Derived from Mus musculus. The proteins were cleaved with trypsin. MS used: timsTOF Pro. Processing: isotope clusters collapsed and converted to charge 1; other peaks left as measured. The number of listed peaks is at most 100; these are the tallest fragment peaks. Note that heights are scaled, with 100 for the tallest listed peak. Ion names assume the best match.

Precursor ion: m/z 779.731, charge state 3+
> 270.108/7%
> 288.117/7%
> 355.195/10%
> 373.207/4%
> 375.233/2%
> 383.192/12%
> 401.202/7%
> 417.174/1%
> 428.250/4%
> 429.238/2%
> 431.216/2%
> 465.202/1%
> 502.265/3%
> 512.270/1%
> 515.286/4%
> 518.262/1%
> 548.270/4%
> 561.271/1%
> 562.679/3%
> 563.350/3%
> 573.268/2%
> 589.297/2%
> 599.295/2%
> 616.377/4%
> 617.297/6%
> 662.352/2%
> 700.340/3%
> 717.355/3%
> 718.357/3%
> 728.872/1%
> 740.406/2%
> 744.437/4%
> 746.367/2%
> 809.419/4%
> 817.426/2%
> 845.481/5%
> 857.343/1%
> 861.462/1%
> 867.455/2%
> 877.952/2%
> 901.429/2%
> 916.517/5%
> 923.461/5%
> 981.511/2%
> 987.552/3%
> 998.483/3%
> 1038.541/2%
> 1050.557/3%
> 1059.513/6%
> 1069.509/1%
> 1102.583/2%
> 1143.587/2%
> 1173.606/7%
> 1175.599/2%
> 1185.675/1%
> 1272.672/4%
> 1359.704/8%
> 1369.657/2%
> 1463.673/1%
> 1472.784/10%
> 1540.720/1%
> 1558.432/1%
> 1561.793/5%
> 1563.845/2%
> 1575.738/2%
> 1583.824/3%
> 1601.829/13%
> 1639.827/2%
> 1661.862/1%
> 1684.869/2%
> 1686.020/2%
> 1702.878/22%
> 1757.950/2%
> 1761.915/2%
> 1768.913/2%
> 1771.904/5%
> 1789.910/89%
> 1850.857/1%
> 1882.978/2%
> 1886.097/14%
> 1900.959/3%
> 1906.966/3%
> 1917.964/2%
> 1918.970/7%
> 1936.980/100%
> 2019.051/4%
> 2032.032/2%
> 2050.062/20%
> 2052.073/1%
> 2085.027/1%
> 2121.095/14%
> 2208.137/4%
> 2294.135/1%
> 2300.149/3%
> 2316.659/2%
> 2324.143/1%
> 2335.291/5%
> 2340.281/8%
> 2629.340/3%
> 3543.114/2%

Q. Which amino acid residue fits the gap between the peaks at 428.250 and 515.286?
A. A residue mass of 87.032, that of serine (S), matches the observed gap of 87.036.

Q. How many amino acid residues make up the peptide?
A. 21 residues in total.

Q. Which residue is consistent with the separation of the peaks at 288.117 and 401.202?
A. It works out to 113.085, which fits leucine or isoleucine (L/I) (residue mass 113.084).

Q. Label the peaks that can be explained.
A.
mz,ion
270.108,b3-H2O
288.117,b3
373.207,a4
383.192,b4-H2O
401.202,b4
428.250,y4
431.216,int STEL
515.286,y5
548.270,b5
617.297,b6-H2O
662.352,y6
809.419,y7
923.461,y8
1173.606,y10
1272.672,y11
1359.704,y12
1472.784,y13
1583.824,y14-H2O
1601.829,y14
1684.869,y15-H2O
1702.878,y15
1771.904,y16-H2O
1789.910,y16
1918.970,y17-H2O
1936.980,y17
2050.062,y18
2121.095,y19
2208.137,y20

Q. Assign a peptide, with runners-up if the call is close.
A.
1. ESALFSTELSVLHNFFSPSPK (secure)

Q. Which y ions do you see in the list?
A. y4, y5, y6, y7, y8, y10, y11, y12, y13, y14, y15, y16, y17, y18, y19 and y20.